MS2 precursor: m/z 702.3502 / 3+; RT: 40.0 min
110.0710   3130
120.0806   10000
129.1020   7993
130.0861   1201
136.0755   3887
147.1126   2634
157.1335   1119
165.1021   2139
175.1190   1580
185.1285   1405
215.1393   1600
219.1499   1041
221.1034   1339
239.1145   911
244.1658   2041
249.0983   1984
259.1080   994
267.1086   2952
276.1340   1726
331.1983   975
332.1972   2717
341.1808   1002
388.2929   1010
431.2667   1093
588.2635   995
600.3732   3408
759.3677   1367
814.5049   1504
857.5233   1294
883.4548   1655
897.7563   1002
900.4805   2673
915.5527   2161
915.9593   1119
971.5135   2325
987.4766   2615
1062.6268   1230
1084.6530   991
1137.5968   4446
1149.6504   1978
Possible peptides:
1) FQGM[Oxidation]SQNFSFTLTPDKIK - 0.90
Chemical formula: C95H145N23O29S
Error: -0.5 ppm
Explained intensity: 42%
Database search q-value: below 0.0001
Stretches of unproven order: F1-Q2, G3-F8, L12-T13, P14-D15, K16-I17
Assigned peaks: 147.1126 -> y1; 388.2929 -> y3; 600.3732 -> y5; 814.5049 -> y7; 915.5527 -> y8; 1062.6268 -> y9; 1149.6504 -> y10; 276.1340 -> b2; 129.1020 -> y1-H2O; 130.0861 -> y1-NH3; 259.1080 -> b2-NH3; 341.1808 -> PDK internal; 120.0806 -> imm F

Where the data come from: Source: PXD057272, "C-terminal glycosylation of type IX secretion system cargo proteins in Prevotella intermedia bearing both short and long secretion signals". Source species: Prevotella intermedia ATCC 25611 = DSM 20706. The study characterises C-terminal glycosylation and signal cleavage of type IX secretion system cargo proteins in Prevotella intermedia, which carry short or long C-terminal signal domains. Membrane and outer membrane vesicle fractions were partially deglycosylated, separated by SDS-PAGE into gel segments and analysed by LC-MS/MS; culture fluid proteins below 10 kDa were analysed to locate cleavage sites. The digestion used trypsin. Instrument of acquisition: Orbitrap Fusion Lumos.